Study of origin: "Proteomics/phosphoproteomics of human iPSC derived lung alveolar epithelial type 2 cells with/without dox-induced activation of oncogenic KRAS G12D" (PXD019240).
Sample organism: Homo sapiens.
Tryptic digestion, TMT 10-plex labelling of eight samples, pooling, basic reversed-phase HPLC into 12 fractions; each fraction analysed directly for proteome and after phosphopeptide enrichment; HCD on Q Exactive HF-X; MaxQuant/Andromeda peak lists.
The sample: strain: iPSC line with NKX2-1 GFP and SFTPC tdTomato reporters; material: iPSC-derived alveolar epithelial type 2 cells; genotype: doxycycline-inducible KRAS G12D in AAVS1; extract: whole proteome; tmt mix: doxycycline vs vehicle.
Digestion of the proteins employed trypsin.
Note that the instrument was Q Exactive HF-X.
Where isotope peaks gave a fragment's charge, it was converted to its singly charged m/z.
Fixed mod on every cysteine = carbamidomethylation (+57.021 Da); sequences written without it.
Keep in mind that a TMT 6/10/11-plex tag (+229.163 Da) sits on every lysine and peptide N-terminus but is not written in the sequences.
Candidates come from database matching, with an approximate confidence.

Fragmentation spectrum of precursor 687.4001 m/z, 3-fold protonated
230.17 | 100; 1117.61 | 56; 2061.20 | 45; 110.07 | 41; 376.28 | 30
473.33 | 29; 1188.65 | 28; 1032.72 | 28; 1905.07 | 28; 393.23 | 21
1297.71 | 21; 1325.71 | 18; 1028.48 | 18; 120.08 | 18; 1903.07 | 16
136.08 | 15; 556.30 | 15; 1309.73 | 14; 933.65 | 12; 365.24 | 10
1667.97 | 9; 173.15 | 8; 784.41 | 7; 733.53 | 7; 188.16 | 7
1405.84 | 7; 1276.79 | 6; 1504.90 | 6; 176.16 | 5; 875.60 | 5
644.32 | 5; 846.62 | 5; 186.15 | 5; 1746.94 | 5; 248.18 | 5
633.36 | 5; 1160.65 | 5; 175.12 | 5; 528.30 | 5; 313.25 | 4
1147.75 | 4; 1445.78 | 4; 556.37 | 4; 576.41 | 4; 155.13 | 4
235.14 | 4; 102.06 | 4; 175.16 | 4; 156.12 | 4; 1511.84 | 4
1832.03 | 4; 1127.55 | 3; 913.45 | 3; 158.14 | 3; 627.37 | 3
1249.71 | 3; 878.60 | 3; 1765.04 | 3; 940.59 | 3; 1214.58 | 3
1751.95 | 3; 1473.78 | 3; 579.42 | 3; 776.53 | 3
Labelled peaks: 102.06: imm E; 136.08: imm Y; 230.17: tag ion; 365.24: a1; 376.28: y1; 393.23: b1; 528.30: a2; 556.30: b2; 627.37: a3; 733.53: y2; 784.41: b4; 846.62: y3; 913.45: b5; 933.65: y4; 1028.48: b6; 1032.72: y5; 1127.55: b7; 1147.75: y6; 1214.58: b8; 1276.79: y7; 1405.84: y8; 1504.90: y9; 1667.97: y10
Best candidate: YYVEEDVSIKK (confident, 99%)
Elemental formula: C87[13C]12H157N16[15N]3O27 | Theoretical neutral mass: 2059.1810 Da | Precursor error: -1.2 ppm | Explained intensity: 42% | Bond coverage: 10 of 10 | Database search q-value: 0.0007 | Taxon: Homo sapiens | Residues whose order the peaks leave open: none